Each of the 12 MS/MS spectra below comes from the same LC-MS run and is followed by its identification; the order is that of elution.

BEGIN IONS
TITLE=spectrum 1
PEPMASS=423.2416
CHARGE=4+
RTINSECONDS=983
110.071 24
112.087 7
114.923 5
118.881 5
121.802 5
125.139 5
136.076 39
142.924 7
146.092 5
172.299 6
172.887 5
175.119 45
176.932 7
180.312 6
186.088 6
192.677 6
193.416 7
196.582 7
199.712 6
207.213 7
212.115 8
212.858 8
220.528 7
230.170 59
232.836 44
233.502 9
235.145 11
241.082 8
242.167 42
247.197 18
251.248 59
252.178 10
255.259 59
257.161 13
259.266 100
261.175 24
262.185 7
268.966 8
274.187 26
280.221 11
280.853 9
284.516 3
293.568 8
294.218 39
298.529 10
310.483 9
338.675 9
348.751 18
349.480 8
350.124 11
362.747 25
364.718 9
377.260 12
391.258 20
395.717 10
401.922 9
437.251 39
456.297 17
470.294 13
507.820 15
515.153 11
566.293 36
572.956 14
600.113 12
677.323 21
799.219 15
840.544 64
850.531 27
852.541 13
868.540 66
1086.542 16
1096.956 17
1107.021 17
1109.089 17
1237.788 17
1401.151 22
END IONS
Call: (tmt)-K(tmt)HGSAGQEYVR [0.99]
Elemental formula: C68[13C]8H122N20[15N]2O21 | Share of listed intensity explained: 45% | Bonds covered: 9 of 10 | Protein match: Dehydrin 2 (Dhn2, O04117) | Order not shown by the fragments: G6-Q7
Peak identities: 110.071 -> imm. H, 112.087 -> imm. R-NH3, 136.076 -> imm. Y, 175.119 -> y1, 230.170 -> whole tag, 242.167 -> b2(3+), 257.161 -> y2-NH3, 261.175 -> b3(3+), 274.187 -> y2, 294.218 -> b1(2+), 338.675 -> y5-H2O(2+), 362.747 -> b2(2+), 391.258 -> b3(2+), 437.251 -> y3, 470.294 -> b5(2+), 566.293 -> y4, 677.323 -> y5-NH3, 840.544 -> a4, 850.531 -> b4-H2O, 868.540 -> b4

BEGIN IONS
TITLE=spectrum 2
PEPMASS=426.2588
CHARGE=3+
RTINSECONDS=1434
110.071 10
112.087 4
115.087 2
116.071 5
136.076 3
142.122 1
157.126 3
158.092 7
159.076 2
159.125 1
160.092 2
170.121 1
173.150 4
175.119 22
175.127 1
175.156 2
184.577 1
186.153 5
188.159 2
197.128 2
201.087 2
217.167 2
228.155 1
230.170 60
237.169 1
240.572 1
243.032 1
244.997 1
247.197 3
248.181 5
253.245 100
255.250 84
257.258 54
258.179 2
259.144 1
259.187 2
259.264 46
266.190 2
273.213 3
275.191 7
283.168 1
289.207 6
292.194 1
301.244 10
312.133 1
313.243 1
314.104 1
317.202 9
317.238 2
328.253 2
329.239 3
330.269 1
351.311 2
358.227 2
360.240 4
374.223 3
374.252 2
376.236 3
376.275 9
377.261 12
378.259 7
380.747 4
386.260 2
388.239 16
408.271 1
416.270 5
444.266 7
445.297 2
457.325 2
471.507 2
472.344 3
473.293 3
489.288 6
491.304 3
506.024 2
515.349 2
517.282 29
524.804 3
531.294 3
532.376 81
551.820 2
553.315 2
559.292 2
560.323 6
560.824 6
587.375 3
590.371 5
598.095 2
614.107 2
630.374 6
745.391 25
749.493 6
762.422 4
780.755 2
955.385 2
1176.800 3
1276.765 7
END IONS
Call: (tmt)-SAEIDK(tmt)R [0.99]
Elemental formula: C49[13C]8H99N13[15N]2O17 | Share of listed intensity explained: 35% | Bonds covered: 5 of 6 | Protein match: Signal recognition particle 14 kDa protein (KIW84_020021, A0A9D5B7A5) | Order not shown by the fragments: I4-D5
Peak identities: 112.087 -> imm. R-NH3, 158.092 -> y1-NH3, 175.119 -> y1, 230.170 -> whole tag, 258.179 -> y2-NH3(2+), 289.207 -> a1, 317.202 -> b1, 360.240 -> a2, 380.747 -> y4(2+), 388.239 -> b2, 489.288 -> a3, 515.349 -> y2-NH3, 517.282 -> b3, 532.376 -> y2, 745.391 -> b5, 1276.765 -> precursor

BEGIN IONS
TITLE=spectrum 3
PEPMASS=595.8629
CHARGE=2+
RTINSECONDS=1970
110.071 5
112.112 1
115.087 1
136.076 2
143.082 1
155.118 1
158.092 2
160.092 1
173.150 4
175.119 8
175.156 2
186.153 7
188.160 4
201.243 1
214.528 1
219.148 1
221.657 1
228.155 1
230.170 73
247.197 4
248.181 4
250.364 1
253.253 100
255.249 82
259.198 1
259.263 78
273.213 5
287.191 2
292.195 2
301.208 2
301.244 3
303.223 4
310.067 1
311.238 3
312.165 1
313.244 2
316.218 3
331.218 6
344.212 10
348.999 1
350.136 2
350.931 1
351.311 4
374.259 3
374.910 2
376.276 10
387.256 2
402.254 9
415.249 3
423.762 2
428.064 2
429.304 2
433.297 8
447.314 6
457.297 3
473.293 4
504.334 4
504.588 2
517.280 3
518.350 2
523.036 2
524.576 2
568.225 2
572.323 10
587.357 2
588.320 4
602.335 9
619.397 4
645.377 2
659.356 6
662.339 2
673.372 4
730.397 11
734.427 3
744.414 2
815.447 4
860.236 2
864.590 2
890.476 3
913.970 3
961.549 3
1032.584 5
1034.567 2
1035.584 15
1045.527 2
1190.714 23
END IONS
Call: (tmt)-NLDTAAK(tmt) [0.90]
Elemental formula: C46[13C]8H93N11[15N]2O16 | Share of listed intensity explained: 26% | Bonds covered: 6 of 6 | Protein match: Ketose-bisphosphate aldolase class-II family protein (KIW84_010804, A0A9D4YKT7) | Order not shown by the fragments: none
Peak identities: 230.170 -> whole tag, 316.218 -> a1, 344.212 -> b1, 376.276 -> y1, 415.249 -> y6-H2O(2+), 429.304 -> a2, 447.314 -> y2, 457.297 -> b2, 518.350 -> y3, 572.323 -> b3, 619.397 -> y4, 645.377 -> a4, 673.372 -> b4, 734.427 -> y5, 744.414 -> b5, 815.447 -> b6, 1190.714 -> precursor

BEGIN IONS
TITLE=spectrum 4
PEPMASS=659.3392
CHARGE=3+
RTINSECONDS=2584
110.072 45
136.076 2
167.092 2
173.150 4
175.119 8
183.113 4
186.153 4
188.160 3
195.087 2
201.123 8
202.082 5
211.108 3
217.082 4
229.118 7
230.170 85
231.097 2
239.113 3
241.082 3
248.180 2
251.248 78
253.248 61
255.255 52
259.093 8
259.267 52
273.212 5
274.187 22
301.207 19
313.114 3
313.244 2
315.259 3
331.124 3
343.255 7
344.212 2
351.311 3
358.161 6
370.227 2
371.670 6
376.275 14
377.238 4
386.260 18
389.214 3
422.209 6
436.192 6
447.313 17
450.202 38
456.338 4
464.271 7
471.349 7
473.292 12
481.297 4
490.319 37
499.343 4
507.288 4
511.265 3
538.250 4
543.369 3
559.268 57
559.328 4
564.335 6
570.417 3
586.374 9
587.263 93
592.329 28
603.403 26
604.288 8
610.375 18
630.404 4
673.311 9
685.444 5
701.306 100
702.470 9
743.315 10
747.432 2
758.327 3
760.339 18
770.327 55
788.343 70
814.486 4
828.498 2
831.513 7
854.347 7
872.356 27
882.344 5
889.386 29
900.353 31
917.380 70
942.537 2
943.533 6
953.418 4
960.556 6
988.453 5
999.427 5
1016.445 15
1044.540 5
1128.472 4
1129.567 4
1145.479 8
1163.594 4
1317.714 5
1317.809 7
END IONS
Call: [+229.1629]-AC[+45.9877]HNSEVEEVIK[+229.1629]N [0.90]
Peak identities: 110.072 -> imm. H, 201.123 -> int EV-CO, 202.082 -> int NS, 211.108 -> int EV-H2O, 217.082 -> int SE, 229.118 -> int EV, 230.170 -> whole tag, 231.097 -> int EE-CO, 241.082 -> int EE-H2O, 259.093 -> int EE, 273.212 -> a1, 301.207 -> b1, 313.114 -> int NSE-H2O, 331.124 -> int NSE, 358.161 -> int EVE, 422.209 -> a2, 450.202 -> b2, 471.349 -> int IK[+229.1629], 473.292 -> y2-NH3, 490.319 -> y2, 559.268 -> a3, 570.417 -> int VIK[+229.1629], 586.374 -> y3-NH3, 587.263 -> b3, 603.403 -> y3, 673.311 -> a4, 685.444 -> y4-NH3, 701.306 -> b4, 702.470 -> y4, 760.339 -> a5, 770.327 -> b5-H2O, 788.343 -> b5, 814.486 -> y5-NH3, 831.513 -> y5, 889.386 -> a6, 900.353 -> b6-NH3, 917.380 -> b6, 942.537 -> y6-H2O, 943.533 -> y6-NH3, 960.556 -> y6, 988.453 -> a7, 999.427 -> b7-NH3, 1016.445 -> b7, 1128.472 -> b8-NH3

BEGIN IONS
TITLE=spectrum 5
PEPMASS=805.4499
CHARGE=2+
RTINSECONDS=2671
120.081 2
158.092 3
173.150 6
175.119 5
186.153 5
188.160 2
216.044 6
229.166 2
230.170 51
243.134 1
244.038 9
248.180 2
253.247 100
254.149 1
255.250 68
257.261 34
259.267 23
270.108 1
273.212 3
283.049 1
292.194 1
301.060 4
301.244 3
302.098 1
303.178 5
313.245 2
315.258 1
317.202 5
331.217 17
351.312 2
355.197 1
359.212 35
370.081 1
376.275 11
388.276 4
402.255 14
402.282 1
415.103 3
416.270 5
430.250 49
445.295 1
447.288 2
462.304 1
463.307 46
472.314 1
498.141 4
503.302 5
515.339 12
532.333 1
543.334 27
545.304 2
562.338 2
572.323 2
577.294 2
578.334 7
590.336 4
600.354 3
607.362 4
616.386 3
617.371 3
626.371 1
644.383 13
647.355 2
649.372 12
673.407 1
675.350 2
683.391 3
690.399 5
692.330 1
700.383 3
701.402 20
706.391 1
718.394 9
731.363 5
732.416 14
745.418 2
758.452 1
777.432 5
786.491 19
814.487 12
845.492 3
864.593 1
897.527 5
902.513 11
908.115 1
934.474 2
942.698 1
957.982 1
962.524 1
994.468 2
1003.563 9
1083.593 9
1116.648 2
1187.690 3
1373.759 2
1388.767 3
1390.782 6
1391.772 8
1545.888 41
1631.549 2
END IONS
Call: (tmt)-EAITGIM(ox)ADSK(tmt) [0.99]
Elemental formula: C63[13C]8H122N14[15N]2O23S | Share of listed intensity explained: 46% | Bonds covered: 10 of 10 | Protein match: Ribosomal protein (KIW84_057210, A0A9D5AKQ6) | Order not shown by the fragments: none
Peak identities: 230.170 -> whole tag, 331.217 -> a1, 359.212 -> b1, 376.275 -> y1, 402.255 -> a2, 430.250 -> b2, 445.295 -> y2-H2O, 463.307 -> y2, 515.339 -> a3, 543.334 -> b3, 578.334 -> y3, 616.386 -> a4, 626.371 -> b4-H2O, 644.383 -> b4, 649.372 -> y4, 673.407 -> a5, 683.391 -> b5-H2O, 701.402 -> b5, 786.491 -> a6, 814.487 -> b6, 845.492 -> y6-CH4SO, 897.527 -> b7-CH4SO, 902.513 -> y7-CH4SO, 1003.563 -> y8-CH4SO, 1083.593 -> b9-CH4SO, 1116.648 -> y9-CH4SO, 1187.690 -> y10-CH4SO

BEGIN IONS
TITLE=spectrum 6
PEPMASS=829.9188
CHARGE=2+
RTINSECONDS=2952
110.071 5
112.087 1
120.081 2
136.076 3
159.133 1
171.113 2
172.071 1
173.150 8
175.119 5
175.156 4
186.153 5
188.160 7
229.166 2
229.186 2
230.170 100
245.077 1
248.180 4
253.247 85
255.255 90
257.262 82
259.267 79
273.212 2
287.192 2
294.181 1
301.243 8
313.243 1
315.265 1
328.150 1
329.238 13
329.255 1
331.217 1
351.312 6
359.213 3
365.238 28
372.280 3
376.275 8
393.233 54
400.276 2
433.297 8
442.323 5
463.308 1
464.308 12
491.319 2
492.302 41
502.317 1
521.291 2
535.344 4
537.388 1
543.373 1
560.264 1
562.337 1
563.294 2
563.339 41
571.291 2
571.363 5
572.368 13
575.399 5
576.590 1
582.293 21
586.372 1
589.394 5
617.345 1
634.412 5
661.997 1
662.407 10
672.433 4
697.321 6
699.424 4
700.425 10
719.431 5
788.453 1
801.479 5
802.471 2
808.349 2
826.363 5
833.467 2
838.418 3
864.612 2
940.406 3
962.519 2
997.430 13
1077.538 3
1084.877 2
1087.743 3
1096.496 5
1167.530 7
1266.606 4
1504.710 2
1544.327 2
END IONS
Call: [+229.1629]-YVAVGNEDC[+45.9877]GK[+229.1629] [0.90]
Protein match: Aspartate-semialdehyde dehydrogenase-like protein (KIW84_032772, A0A9D4XWN3)
Peak identities: 136.076 -> imm. Y, 230.170 -> whole tag, 365.238 -> a1, 376.275 -> y1, 393.233 -> b1, 433.297 -> y2, 464.308 -> a2, 492.302 -> b2, 535.344 -> a3, 563.339 -> b3, 582.293 -> y3, 634.412 -> a4, 662.407 -> b4, 697.321 -> y4, 719.431 -> b5, 808.349 -> y5-H2O, 826.363 -> y5, 833.467 -> b6, 940.406 -> y6, 962.519 -> b7, 997.430 -> y7, 1077.538 -> b8, 1096.496 -> y8, 1167.530 -> y9, 1266.606 -> y10

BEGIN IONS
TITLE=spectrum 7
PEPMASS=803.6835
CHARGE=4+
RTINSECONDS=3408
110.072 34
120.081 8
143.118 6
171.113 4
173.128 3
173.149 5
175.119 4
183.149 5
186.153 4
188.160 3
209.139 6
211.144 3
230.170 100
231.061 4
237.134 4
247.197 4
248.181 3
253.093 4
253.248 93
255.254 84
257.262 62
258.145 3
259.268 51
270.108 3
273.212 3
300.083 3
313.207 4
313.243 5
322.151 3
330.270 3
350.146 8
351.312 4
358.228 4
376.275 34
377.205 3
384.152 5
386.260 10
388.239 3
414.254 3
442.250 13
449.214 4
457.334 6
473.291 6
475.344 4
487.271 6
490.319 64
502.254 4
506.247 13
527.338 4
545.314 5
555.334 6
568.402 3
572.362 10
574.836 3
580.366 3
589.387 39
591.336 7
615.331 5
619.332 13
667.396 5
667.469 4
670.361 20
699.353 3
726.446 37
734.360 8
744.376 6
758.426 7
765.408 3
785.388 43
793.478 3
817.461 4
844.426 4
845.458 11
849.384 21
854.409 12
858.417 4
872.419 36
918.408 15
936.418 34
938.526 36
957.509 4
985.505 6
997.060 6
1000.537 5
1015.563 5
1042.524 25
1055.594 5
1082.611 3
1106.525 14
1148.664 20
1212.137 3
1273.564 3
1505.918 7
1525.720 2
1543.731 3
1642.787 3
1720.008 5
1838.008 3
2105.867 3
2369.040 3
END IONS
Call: (tmt)-M(ox)EIDDSIGLSGEDVK(tmt)PLPDHVNK(tmt) [0.99]
Elemental formula: C131[13C]12H234N31[15N]3O46S | Share of listed intensity explained: 56% | Bonds covered: 16 of 22 | Protein match: Succinate dehydrogenase subunit 5, mitochondrial (KIW84_060315, A0A9D5A0T2) | Order not shown by the fragments: I7-G8, S10-E12, D13-V14, P16-L17, P18-D19
Peak identities: 110.072 -> imm. H, 230.170 -> whole tag, 258.145 -> int SIG, 350.146 -> int PDH, 376.275 -> y1, 377.205 -> b1, 442.250 -> b2-CH4SO, 449.214 -> int PDHV, 473.291 -> y2-NH3, 490.319 -> y2, 506.247 -> b2, 555.334 -> b3-CH4SO, 568.402 -> int K(tmt)PL, 572.362 -> y3-NH3, 574.836 -> y8(2+), 589.387 -> y3, 591.336 -> a3, 619.332 -> b3, 667.469 -> int VK(tmt)PL, 670.361 -> b4-CH4SO, 726.446 -> y4, 734.360 -> b4, 785.388 -> b5-CH4SO, 849.384 -> b5, 872.419 -> b6-CH4SO, 918.408 -> b6-H2O, 936.418 -> b6, 938.526 -> y6, 985.505 -> b7-CH4SO, 997.060 -> y14(2+), 1042.524 -> b8-CH4SO, 1106.525 -> b8, 1148.664 -> y8, 1505.918 -> y9, 1543.731 -> b13-CH4SO, 1720.008 -> y11

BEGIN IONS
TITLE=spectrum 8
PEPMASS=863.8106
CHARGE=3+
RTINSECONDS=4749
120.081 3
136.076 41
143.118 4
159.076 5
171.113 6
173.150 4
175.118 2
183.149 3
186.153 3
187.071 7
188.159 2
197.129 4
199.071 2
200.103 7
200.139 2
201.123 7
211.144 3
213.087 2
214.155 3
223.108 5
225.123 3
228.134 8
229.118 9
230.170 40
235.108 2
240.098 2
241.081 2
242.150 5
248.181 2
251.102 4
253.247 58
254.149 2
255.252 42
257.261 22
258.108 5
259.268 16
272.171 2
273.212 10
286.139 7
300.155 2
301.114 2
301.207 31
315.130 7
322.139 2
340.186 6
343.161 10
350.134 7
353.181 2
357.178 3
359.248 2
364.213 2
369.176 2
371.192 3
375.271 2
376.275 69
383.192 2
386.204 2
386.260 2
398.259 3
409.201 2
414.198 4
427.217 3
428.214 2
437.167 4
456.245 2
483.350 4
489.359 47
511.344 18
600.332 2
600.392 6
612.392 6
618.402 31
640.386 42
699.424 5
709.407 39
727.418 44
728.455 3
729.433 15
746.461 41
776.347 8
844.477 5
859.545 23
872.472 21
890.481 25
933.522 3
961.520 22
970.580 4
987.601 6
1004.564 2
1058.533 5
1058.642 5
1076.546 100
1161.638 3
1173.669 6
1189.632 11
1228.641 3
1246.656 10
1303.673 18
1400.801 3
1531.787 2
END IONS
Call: (tmt)-APLESYADIGGLDAQIQEIK(tmt) [0.99]
Elemental formula: C110[13C]8H191N25[15N]2O37 | Share of listed intensity explained: 81% | Bonds covered: 19 of 19 | Order not shown by the fragments: none
Peak identities: 136.076 -> imm. Y, 143.118 -> int IG-CO, 159.076 -> int AD-CO, 171.113 -> int IG, 183.149 -> int PL-CO, 187.071 -> int AD, 200.103 -> int AQ, 201.123 -> int DI-CO, 211.144 -> int PL, 214.155 -> int QI-CO, 223.108 -> int SY-CO, 228.134 -> int IGG, 229.118 -> int DI, 230.170 -> whole tag, 235.108 -> int YA, 240.098 -> int QE-H2O, 242.150 -> int QI, 251.102 -> int SY, 258.108 -> int QE, 273.212 -> a1, 286.139 -> int DIG, 300.155 -> int ADI, 301.207 -> b1, 315.130 -> int DAQ, 322.139 -> int SYA, 340.186 -> int PLE, 343.161 -> int DIGG, 350.134 -> int YAD, 353.181 -> int IQE-H2O, 357.178 -> int ADIG, 359.248 -> y1-NH3, 371.192 -> int IQE, 376.275 -> y1, 398.259 -> b2, 427.217 -> int PLES, 428.214 -> int LDAQ, 437.167 -> int SYAD, 483.350 -> a3, 489.359 -> y2, 511.344 -> b3, 600.392 -> y3-H2O, 612.392 -> a4, 618.402 -> y3, 640.386 -> b4, 699.424 -> a5, 709.407 -> b5-H2O, 727.418 -> b5, 728.455 -> y4-H2O, 729.433 -> y4-NH3, 746.461 -> y4, 859.545 -> y5, 872.472 -> b6-H2O, 890.481 -> b6, 933.522 -> a7, 961.520 -> b7, 970.580 -> y6-NH3, 987.601 -> y6, 1058.533 -> b8-H2O, 1058.642 -> y7, 1076.546 -> b8, 1161.638 -> a9, 1173.669 -> y8, 1189.632 -> b9, 1228.641 -> b10-H2O, 1246.656 -> b10, 1303.673 -> b11, 1400.801 -> y11, 1531.787 -> b13

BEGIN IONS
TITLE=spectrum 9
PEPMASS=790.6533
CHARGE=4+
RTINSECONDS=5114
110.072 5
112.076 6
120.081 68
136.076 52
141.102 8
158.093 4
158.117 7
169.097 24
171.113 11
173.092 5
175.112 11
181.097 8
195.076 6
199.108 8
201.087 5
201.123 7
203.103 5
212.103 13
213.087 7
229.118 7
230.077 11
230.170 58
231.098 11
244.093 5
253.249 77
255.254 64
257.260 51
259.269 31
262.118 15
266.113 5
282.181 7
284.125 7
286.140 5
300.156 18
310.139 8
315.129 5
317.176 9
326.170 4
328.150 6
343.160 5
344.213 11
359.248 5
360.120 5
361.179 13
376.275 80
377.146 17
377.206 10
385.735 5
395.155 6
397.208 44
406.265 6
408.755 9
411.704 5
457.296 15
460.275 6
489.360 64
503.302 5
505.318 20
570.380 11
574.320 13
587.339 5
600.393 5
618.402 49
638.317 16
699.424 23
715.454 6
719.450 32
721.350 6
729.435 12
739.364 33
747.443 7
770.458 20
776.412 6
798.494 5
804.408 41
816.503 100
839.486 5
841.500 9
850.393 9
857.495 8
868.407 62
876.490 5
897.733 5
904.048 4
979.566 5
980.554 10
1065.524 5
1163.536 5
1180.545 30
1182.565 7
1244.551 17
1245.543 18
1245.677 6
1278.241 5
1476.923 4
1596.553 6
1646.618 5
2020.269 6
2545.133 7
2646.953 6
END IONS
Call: (tmt)-M(ox)FNTEFNDIAENPALDLYPTELK(tmt) [0.99]
Elemental formula: C137[13C]8H221N29[15N]2O45S | Share of listed intensity explained: 55% | Bonds covered: 11 of 22 | Protein match: GST C-terminal domain-containing protein (KIW84_073358, A0A9D4ZX85) | Order not shown by the fragments: F2-N3, F6-D8, I9-L17
Peak identities: 120.081 -> imm. F, 136.076 -> imm. Y, 230.170 -> whole tag, 282.181 -> int PAL, 300.156 -> int DIA, 310.139 -> int PTE-H2O, 315.129 -> int AEN, 328.150 -> int PTE, 343.160 -> int NDI, 359.248 -> y1-NH3, 376.275 -> y1, 377.146 -> int FND, 377.206 -> b1, 397.208 -> int PALD, 408.755 -> y5(2+), 460.275 -> b2-CH4SO, 489.360 -> y2, 574.320 -> b3-CH4SO, 600.393 -> y3-H2O, 618.402 -> y3, 638.317 -> b3, 719.450 -> y4, 721.350 -> b4-H2O, 739.364 -> b4, 798.494 -> y5-H2O, 804.408 -> b5-CH4SO, 816.503 -> y5, 850.393 -> b5-H2O, 868.407 -> b5, 979.566 -> y6, 1065.524 -> b7-CH4SO, 1180.545 -> b8-CH4SO, 1244.551 -> b8

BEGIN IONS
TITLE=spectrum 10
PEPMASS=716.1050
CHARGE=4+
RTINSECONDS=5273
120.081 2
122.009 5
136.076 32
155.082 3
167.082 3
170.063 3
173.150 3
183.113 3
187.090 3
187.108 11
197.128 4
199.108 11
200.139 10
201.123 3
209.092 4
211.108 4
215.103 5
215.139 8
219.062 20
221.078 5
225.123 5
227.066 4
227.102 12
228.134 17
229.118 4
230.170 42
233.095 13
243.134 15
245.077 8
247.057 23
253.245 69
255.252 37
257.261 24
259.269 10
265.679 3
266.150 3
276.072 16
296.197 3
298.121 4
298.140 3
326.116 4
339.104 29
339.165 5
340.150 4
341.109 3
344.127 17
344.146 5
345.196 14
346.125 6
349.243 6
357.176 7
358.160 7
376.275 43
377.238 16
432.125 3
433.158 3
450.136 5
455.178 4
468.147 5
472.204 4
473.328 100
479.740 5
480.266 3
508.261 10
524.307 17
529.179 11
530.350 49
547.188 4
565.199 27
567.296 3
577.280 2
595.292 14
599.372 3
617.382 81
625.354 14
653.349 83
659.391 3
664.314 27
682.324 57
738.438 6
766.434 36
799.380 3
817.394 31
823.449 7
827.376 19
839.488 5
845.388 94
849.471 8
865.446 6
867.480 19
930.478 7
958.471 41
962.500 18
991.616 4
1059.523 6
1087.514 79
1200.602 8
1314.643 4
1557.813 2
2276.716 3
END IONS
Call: [+229.1629]-DYSSYLELNLEDVEPC[+45.9877]VSGPK[+229.1629] [0.90]
Protein match: Aconitate hydratase (KIW84_024425, A0A9D4YK54)
Peak identities: 136.076 -> imm. Y, 155.082 -> int GP, 187.108 -> int VS, 199.108 -> int EP-CO, 200.139 -> int LN-CO, 201.123 -> int VE-CO, 209.092 -> int EP-H2O, 211.108 -> int VE-H2O, 215.103 -> int DV, 215.139 -> int LE-CO, 219.062 -> int PC[+45.9877]-CO, 225.123 -> int LE-H2O, 227.066 -> int ED-H2O, 227.102 -> int EP, 228.134 -> int LN, 229.118 -> int VE, 230.170 -> whole tag, 243.134 -> int LE, 245.077 -> int ED, 247.057 -> int PC[+45.9877], 265.679 -> y3(2+), 339.165 -> int ELN-H2O, 340.150 -> int LED-H2O, 344.146 -> int EDV, 345.196 -> b1, 346.125 -> int PC[+45.9877]V, 357.176 -> int ELN, 358.160 -> int LED, 376.275 -> y1, 433.158 -> int PC[+45.9877]VS, 472.204 -> int NLED, 473.328 -> y2, 480.266 -> a2, 508.261 -> b2, 530.350 -> y3, 567.296 -> a3, 577.280 -> b3-H2O, 595.292 -> b3, 599.372 -> y4-H2O, 617.382 -> y4, 664.314 -> b4-H2O, 682.324 -> b4, 817.394 -> a5, 827.376 -> b5-H2O, 845.388 -> b5, 865.446 -> y6, 930.478 -> a6, 958.471 -> b6, 962.500 -> y7, 1059.523 -> a7, 1087.514 -> b7, 1200.602 -> b8, 1314.643 -> b9

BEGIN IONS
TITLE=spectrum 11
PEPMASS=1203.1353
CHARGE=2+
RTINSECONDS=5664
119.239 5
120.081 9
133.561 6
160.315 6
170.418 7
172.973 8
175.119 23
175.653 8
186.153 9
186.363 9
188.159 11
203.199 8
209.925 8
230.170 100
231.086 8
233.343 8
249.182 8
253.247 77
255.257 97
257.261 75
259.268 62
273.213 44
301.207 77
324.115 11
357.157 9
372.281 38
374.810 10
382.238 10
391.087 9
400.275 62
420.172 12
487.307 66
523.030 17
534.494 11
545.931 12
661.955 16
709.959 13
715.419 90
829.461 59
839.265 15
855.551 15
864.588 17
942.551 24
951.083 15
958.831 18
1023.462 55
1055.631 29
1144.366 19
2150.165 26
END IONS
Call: [+229.1629]-AVSIDNLLVLDGSEEALLC[+45.9877]R [0.90]
Protein match: Uncharacterized protein (KIW84_071809, A0A9D4VK09)
Peak identities: 175.119 -> y1, 230.170 -> whole tag, 273.213 -> a1, 301.207 -> b1, 324.115 -> y2, 372.281 -> a2, 400.275 -> b2, 420.172 -> y3-NH3, 487.307 -> b3, 715.419 -> b5, 829.461 -> b6, 942.551 -> b7, 1023.462 -> y9, 1055.631 -> b8

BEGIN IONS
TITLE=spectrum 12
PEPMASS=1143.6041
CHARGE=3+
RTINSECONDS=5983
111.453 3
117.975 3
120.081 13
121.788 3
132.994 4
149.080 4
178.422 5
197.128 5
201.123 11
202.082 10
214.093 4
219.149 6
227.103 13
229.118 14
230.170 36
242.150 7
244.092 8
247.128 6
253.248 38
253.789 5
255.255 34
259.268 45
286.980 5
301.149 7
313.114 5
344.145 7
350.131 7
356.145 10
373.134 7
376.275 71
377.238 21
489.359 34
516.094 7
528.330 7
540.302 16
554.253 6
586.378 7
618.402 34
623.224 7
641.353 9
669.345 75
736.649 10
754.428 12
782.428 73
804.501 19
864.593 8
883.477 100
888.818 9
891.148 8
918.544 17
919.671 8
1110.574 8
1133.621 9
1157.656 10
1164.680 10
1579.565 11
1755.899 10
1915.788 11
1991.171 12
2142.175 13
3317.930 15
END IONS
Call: (tmt)-FYEITPEENSQLQDLDIFVNSVEIK(tmt) [0.90]
Elemental formula: C150[13C]8H244N32[15N]2O50 | Share of listed intensity explained: 64% | Bonds covered: 11 of 24 | Protein match: Cupin type-1 domain-containing protein (KIW84_056028, A0A9D4X1R0) | Order not shown by the fragments: P6-I17, F18-V19, S21-V22
Peak identities: 120.081 -> imm. F, 201.123 -> int DL-CO, 202.082 -> int NS, 227.103 -> int PE, 229.118 -> int DL, 230.170 -> whole tag, 242.150 -> int QL, 244.092 -> int EN, 301.149 -> int VNS, 344.145 -> int DLD, 356.145 -> int PEE, 373.134 -> int EEN, 376.275 -> y1, 377.238 -> b1, 489.359 -> y2, 540.302 -> b2, 618.402 -> y3, 641.353 -> a3, 669.345 -> b3, 754.428 -> a4, 782.428 -> b4, 804.501 -> y5, 883.477 -> b5, 918.544 -> y6, 1164.680 -> y8

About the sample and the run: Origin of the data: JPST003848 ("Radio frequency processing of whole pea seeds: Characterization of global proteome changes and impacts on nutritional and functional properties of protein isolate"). Species of origin: Lathyrus oleraceus subsp. oleraceus. Recorded for this sample: material: seed protein isolate. Proteolysis: trypsin. The spectra were recorded on Q Exactive.